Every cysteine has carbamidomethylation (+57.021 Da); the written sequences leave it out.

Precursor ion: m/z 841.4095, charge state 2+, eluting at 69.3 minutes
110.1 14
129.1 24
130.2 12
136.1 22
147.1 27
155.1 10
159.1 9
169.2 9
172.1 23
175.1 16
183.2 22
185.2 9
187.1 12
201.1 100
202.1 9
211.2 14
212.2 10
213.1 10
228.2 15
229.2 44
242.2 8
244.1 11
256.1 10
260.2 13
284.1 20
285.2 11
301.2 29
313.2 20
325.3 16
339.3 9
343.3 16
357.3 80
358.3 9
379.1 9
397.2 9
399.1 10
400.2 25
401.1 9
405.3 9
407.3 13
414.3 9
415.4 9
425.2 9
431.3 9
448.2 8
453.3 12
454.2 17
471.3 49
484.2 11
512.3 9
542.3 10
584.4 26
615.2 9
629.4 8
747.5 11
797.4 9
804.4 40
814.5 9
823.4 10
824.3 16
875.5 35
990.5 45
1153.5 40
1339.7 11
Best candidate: DLNGEYDAGYINPLK
Conf.: 0.99
Modified residues: none | Chemical formula: C75H112N18O26 | Monoisotopic mass: 1680.7995 Da | Bond coverage: 13 of 14 | Protein match: Putative virion structural protein 2 (SPN3US_0048, G5DEE1) | Location: 326-340 | Precursor neutral mass: 1680.804 Da
Peak labels:
m/z 201.1: a2
m/z 357.3: y3
m/z 471.3: y4
m/z 990.5: y9
m/z 229.2: b2
m/z 804.4: y7
m/z 1153.5: y10
m/z 875.5: y8
m/z 147.1: y1
m/z 584.4: y5
m/z 400.2: b4
m/z 129.1: y1-18
m/z 136.1: imm Y
m/z 454.2: y4-17
m/z 343.3: b3
m/z 211.2: b2-18
m/z 260.2: y2
m/z 453.3: y4-18
m/z 747.5: y6
m/z 1339.7: y12
m/z 339.3: y3-18
m/z 512.3: b5-17
m/z 358.3: y3 isotope
m/z 401.1: b4 isotope
m/z 242.2: y2-18

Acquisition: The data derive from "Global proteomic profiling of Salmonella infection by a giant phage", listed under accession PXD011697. The origin of the sample is Salmonella phage SPN3US. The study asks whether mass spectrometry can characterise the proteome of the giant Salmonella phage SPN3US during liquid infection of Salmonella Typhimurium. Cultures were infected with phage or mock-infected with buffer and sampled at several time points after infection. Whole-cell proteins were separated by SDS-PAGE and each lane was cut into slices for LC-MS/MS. Sample conditions: material: cells; medium: M9CA medium with glucose. Cleaved with trypsin. Instrument used: Orbitrap Fusion Lumos. Low-resolution MS/MS; allow 0.5 m/z on fragment masses.